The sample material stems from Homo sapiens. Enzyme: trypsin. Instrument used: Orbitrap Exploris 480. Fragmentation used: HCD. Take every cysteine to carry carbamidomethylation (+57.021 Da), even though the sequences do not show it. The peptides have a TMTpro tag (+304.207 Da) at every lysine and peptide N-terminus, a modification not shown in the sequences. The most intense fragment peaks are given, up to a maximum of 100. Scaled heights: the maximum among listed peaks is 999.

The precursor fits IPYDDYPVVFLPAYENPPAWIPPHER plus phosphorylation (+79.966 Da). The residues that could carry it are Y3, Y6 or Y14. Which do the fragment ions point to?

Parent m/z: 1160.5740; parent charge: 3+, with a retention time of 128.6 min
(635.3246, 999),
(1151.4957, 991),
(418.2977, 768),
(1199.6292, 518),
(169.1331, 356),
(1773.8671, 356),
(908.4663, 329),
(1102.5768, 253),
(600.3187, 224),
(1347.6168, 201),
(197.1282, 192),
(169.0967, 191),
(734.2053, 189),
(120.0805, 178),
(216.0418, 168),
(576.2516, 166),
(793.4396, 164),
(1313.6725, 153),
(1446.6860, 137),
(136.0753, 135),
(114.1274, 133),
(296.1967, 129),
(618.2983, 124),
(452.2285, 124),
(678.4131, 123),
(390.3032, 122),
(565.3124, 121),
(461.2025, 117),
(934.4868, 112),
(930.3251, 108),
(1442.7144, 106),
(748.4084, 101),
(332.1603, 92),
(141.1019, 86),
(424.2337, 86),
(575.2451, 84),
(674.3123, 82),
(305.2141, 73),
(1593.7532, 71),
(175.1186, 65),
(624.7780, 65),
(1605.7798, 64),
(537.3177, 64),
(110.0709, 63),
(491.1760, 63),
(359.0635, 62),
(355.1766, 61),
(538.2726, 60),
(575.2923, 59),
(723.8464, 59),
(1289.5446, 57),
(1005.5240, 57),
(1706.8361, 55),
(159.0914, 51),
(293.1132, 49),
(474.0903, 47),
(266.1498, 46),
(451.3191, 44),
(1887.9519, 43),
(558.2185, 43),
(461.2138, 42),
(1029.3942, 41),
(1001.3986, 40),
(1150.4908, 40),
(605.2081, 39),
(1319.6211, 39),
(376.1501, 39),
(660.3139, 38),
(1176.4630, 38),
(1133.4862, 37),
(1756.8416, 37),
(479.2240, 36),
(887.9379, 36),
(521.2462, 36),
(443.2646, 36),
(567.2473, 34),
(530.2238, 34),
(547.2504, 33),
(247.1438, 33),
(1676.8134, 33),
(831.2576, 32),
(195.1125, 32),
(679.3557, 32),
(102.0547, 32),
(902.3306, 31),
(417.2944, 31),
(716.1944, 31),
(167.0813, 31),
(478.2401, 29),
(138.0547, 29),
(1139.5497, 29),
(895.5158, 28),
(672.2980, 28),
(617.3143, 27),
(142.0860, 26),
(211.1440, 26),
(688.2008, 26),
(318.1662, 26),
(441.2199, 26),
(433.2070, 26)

The evidence from b3+ at 678.4131, b4+ at 793.4396 and b5+ at 908.4663 fits Y6 and not Y3. The ions b6+ at 1151.4957, b8+ at 1347.6168 and y15+ at 1773.8671 fit Y6 and not Y14. The site of modification is Y6; the peptide is IPYDDY[+79.9663]PVVFLPAYENPPAWIPPHER.

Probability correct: 99%
Peak identities: 102.0547: Imm-E, 110.0709: Imm-H, 120.0805: Imm-F, 136.0753: Imm-Y, 141.1019: int(PA-CO), 159.0914: Imm-W, 169.0967: int(PA), 169.1331: int(PV-CO), 175.1186: y1+, 195.1125: int(PP), 197.1282: int(PV), 211.1440: int(LP), 216.0418: Imm-Y(ph), 247.1438: int(VF), 266.1498: int(PPA), 293.1132: int(YE), 296.1967: int(PVV), 305.2141: cleaved tag, 318.1662: y5++, 332.1603: int(PAY), 355.1766: int(PAW), 359.0635: int(DY[+79.9663]), 376.1501: int(PYD), 390.3032: a1+, 418.2977: b1+, 441.2199: y3+, 443.2646: int(PVVF), 452.2285: int(PPAW), 461.2025: int(PAYE), 461.2138: int(PPHE), 474.0903: int(DDY[+79.9663]), 491.1760: int(PYDD), 521.2462: y4-NH3+, 538.2726: y4+, 565.3124: int(PPAWI), 575.2451: int(PAYEN), 600.3187: y10++, 617.3143: y5-H2O+, 618.2983: y5-NH3+, 635.3246: y5+, 672.2980: int(PAYENP), 678.4131: b3+, 734.2053: int(PYDDY[+79.9663]), 748.4084: y6+, 793.4396: b4+, 831.2576: int(PYDDY[+79.9663]P), 908.4663: b5+, 934.4868: y7+, 1005.5240: y8+, 1102.5768: y9+, 1133.4862: b6-H2O+, 1151.4957: b6+, 1199.6292: y10+, 1313.6725: y11+, 1319.6211: a8+, 1347.6168: b8+, 1442.7144: y12+, 1446.6860: b9+, 1593.7532: b10+, 1605.7798: y13+, 1676.8134: y14+, 1706.8361: b11+, 1756.8416: y15-NH3+, 1773.8671: y15+